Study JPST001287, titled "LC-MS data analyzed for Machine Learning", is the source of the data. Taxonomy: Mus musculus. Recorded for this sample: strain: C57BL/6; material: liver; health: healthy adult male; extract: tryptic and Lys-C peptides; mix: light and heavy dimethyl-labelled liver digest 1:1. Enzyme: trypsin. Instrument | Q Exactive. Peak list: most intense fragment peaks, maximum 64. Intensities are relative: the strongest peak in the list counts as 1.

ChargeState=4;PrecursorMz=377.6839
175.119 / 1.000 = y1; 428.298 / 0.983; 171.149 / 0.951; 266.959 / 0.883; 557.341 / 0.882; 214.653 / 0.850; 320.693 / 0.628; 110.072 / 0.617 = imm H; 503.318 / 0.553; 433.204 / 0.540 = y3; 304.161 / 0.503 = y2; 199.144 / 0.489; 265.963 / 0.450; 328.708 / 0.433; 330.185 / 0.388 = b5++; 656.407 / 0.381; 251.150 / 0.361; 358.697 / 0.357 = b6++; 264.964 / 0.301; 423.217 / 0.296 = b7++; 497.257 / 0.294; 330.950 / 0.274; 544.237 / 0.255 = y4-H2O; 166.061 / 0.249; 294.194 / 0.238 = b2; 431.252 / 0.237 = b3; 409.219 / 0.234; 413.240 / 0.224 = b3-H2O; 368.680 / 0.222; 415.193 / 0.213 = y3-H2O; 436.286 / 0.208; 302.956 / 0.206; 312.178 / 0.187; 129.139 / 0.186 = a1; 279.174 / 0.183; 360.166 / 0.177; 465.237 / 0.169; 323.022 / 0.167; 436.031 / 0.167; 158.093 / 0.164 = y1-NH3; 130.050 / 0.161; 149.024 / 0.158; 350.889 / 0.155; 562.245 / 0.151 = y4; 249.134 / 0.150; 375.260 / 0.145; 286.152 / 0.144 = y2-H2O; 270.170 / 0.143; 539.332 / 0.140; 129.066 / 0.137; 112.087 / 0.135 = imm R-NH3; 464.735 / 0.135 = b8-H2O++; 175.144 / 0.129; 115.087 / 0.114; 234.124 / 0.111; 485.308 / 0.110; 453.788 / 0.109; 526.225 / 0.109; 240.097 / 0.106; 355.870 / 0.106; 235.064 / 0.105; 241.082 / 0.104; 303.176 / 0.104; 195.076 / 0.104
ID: K(me2)HHLDGETEEER - 85%
Error: +0.1 ppm
Backbone bonds with an ion: 9 of 11
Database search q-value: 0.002
Protein: Glutathione S-transferase Mu 1 (Gstm1, P10649)
Protein positions: 83-94
Precursor neutral mass: 1506.706 Da
Residues whose order the peaks leave open: K1-H2, L4-D5